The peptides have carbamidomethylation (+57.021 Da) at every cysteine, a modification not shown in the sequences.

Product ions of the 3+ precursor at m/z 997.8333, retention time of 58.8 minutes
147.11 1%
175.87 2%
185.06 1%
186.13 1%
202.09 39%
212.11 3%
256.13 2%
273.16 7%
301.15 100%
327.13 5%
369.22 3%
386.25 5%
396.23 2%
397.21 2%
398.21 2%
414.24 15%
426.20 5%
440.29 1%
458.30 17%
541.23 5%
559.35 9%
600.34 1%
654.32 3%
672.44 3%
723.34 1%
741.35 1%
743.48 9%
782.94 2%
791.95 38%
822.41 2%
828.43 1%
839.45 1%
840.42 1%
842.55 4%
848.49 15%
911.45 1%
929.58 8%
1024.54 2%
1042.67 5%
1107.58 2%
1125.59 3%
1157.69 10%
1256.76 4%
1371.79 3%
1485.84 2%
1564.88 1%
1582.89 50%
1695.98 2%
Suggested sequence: VYGKPFSYVDITAEYEAMVNNPDIQK
Confidence: 60%
Lower-ranked matches: none of these (confidence 40%)
Explained peaks: 273.16 (b5^2), 147.11 (y1), 600.34 (y5), 828.43 (y7)

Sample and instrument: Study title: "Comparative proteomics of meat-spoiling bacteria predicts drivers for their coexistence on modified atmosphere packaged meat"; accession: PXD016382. The protease here was trypsin. The instrument in this experiment was Q Exactive HF-X; ions were fragmented by HCD.